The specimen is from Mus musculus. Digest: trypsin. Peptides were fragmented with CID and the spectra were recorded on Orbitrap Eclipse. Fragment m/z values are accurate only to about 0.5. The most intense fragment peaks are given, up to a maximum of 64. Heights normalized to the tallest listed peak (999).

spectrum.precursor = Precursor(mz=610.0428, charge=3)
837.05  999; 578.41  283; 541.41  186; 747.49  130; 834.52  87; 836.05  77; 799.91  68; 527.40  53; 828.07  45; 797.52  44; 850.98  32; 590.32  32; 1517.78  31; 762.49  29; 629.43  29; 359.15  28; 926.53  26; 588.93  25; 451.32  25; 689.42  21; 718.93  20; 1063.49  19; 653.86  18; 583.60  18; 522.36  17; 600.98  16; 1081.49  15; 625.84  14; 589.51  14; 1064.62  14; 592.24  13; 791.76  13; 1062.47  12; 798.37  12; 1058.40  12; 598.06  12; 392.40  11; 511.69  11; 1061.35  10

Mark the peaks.
451.32 y1; 747.49 y4; 718.93 y8 2+; 578.41 b3; 541.41 b5 2+; 689.42 b8 2+

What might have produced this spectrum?
1. (tmtpro)-SGEAK(tmtpro)PQAK(tmtpro): secure